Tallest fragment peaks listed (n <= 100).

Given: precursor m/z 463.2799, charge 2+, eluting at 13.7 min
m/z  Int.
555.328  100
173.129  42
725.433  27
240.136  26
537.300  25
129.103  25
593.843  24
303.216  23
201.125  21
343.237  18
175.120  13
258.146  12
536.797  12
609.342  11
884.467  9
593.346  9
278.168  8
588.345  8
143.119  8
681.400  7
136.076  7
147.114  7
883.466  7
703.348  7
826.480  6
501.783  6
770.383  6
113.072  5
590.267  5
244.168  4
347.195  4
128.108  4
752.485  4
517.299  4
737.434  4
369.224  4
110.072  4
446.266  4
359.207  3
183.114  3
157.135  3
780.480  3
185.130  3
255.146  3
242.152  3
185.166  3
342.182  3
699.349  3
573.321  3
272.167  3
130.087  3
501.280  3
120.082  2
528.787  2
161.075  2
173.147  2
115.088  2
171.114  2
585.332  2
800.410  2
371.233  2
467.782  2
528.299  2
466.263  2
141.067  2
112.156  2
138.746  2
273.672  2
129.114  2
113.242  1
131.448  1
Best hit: VTGIPVSPR
Reliability: 0.99
Share of listed intensity explained: 50%
Bonds covered: 6 of 8
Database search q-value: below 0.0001
Source protein: Lactose synthase/undecaprenyldiphospho-muramoylpentapeptide beta-N-acetylglucosaminyltransferase (DEACI_0080, A0A8S0W1K8)
Organism: Acididesulfobacillus acetoxydans
Neutral mass: 924.545 Da
Assigned peaks:
| m/z | ion |
|---|---|
| 129.114 | R immonium |
| 143.119 | internal GI-CO |
| 171.114 | internal GI |
| 173.129 | a2 |
| 175.120 | y1 |
| 183.114 | b2-H2O |
| 201.125 | b2 |
| 240.136 | b3-H2O |
| 255.146 | y2-NH3 |
| 258.146 | b3 |
| 278.168 | y5++ |
| 342.182 | y3-NH3 |
| 343.237 | a4 |
| 359.207 | y3 |
| 371.233 | b4 |
| 555.328 | y5 |
| 725.433 | y7 |
| 826.480 | y8 |
Probably co-isolated: M[Oxidation]NKAELVAAVAEK, charge 3, m/z 463.92; its peaks: y1 147.114, y3 347.195, y4 446.266, y5 517.299, b5 590.267, b6 703.348

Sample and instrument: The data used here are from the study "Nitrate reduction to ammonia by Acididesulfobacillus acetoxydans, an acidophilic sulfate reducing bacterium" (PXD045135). Taxonomy: Acididesulfobacillus acetoxydans. Experimental condition: strain: DSM 29876; material: cells; medium: anoxic basal medium with glycerol and yeast extract; time: mid-exponential phase; treatment: nitrate as electron acceptor (20 mM nitrate). Peptides were generated by digestion with trypsin. Data were collected with HCD fragmentation on Orbitrap Exploris 480.